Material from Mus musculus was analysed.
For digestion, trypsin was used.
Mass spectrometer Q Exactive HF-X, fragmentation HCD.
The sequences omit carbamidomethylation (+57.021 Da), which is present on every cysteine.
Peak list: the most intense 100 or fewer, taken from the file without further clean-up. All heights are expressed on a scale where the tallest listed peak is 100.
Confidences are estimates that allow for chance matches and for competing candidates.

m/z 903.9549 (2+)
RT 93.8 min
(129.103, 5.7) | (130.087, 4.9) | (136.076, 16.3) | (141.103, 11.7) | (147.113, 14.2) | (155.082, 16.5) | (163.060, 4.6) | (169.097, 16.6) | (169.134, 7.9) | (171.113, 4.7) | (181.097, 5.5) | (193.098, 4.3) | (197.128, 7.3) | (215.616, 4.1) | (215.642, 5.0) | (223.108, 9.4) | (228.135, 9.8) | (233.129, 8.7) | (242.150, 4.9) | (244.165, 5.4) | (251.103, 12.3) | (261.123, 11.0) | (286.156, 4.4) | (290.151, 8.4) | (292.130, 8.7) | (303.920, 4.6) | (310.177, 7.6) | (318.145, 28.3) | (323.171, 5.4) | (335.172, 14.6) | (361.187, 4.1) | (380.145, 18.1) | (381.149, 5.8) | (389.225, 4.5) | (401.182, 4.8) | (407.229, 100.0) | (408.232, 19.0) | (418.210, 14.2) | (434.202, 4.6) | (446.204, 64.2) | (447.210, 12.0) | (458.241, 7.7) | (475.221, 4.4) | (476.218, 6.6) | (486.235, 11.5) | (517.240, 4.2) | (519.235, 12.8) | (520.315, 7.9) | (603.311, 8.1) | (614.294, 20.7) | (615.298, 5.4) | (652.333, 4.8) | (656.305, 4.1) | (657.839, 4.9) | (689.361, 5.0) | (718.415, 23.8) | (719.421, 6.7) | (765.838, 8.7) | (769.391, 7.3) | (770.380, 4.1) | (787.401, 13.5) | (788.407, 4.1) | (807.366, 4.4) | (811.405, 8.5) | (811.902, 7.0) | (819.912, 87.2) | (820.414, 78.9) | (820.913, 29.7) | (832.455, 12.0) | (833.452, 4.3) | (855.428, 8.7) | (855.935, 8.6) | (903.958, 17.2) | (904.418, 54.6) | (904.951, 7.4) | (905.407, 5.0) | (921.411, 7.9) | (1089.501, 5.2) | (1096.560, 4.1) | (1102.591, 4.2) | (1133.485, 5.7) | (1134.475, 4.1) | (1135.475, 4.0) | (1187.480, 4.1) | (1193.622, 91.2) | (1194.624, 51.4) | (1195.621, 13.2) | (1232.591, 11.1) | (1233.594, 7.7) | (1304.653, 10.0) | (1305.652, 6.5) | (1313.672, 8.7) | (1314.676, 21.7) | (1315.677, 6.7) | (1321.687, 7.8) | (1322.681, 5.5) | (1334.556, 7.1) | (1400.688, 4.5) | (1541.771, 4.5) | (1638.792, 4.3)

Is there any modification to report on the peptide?
No modification to report.

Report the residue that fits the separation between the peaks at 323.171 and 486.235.
That is a gap of 163.064, so it matches tyrosine (Y) (residue mass 163.063).

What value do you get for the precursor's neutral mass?
With 1.00728 as the proton mass, (m/z − 1.00728) × 2 = 1805.895 Da.

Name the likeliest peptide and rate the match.
PAPGYQPTYNPTLPYK, probability 99%

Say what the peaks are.
129.103 is y1-H2O; 130.087 is y1-NH3; 136.076 is Y immonium; 141.103 is a2; 147.113 is y1; 155.082 is internal-PG; 169.097 is b2; 233.129 is internal-PY-CO; 261.123 is internal-PY; 292.130 is internal-YQ; 310.177 is y2; 318.145 is internal-PGY; 323.171 is b4; 407.229 is y3; 408.232 is y3 isotope; 446.204 is internal-PGYQ; 447.210 is internal-PGYQ isotope; 458.241 is a5; 486.235 is b5; 520.315 is y4; 614.294 is b6; 615.298 is b6 isotope; 652.333 is y11-H2O++; 718.415 is y6; 719.421 is y6 isotope; 811.405 is y14-NH3++; 811.902 is y14-NH3++ isotope; 819.912 is y14++; 820.414 is y14++ isotope; 820.913 is y14++ 2nd isotope; 832.455 is y7; 833.452 is y7 isotope; 855.428 is y15++; 855.935 is y15++ isotope; 903.958 is parent++; 1089.501 is b10; 1096.560 is y9; 1193.622 is y10; 1194.624 is y10 isotope; 1195.621 is y10 2nd isotope; 1304.653 is y11-NH3; 1305.652 is y11-NH3 isotope; 1321.687 is y11; 1322.681 is y11 isotope; 1400.688 is b13; 1541.771 is y13

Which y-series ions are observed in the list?
y1, y2, y3, y4, y6, y7, y9, y10, y11, y13, y14 and y15.